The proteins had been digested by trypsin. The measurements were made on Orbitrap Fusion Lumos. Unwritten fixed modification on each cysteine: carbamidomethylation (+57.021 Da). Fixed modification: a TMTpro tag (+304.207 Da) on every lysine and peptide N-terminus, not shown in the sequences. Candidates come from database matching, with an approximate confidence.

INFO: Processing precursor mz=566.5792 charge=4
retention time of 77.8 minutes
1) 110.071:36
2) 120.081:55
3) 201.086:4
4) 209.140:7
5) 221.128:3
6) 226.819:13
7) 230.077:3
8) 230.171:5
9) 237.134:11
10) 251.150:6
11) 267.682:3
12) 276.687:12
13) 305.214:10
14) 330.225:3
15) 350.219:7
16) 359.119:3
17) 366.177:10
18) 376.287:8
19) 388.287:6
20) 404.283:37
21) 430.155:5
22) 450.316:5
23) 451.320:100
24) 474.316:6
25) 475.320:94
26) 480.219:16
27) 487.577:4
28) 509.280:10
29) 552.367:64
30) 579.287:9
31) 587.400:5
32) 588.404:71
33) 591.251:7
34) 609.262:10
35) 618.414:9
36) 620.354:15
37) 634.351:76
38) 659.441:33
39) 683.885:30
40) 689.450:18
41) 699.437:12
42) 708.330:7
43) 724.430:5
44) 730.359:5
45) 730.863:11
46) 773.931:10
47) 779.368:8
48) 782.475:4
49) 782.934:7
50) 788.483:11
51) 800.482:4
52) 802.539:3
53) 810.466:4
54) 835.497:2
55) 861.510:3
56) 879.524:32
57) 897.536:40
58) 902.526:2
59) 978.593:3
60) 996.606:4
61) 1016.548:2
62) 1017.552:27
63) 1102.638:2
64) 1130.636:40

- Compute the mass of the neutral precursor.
  2262.288 Da [(m/z − 1.00728) × 4].

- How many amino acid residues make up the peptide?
  It contains 15 residues.

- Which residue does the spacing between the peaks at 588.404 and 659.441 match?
  Subtraction gives 71.037, which matches the residue mass of alanine (A) (71.037).

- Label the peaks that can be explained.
  451.320: y1+ | 475.320: b2+ | 634.351: b9++ | 588.404: b3+ | 552.367: y2+ | 120.081: Imm-F | 1130.636: b8+ | 897.536: y5+ | 404.283: b1+ | 110.071: Imm-H | 659.441: b4+ | 879.524: y5-H2O+ | 683.885: b10++ | 1017.552: b7+ | 480.219: internal NDLH | 276.687: y2++ | 699.437: y3+ | 788.483: b5+ | 237.134: internal HV | 366.177: internal DLH | 305.214: intact tag | 773.931: b12-H2O++ | 376.287: a1+ | 350.219: y3++ | 782.934: b12++ | 209.140: internal HV-CO | 251.150: internal LH | 430.155: internal AEND | 996.606: y6+ | 201.086: internal AE | 782.475: y4-H2O+ | 800.482: y4+ | 267.682: y2-H2O++ | 359.119: internal END | 978.593: y6-H2O+ | 230.077: internal ND | 1102.638: a8+ | 902.526: b6+

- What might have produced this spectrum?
  VALAENDLHVPTFTK (near certain, 99%)

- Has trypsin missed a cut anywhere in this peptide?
  No, none.

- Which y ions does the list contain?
  y1, y2, y3, y4, y5 and y6.

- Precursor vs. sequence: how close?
  Computed m/z 566.5790, giving +0.3 ppm error.

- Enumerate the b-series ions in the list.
  b1, b2, b3, b4, b5, b6, b7, b8, b9, b10 and b12.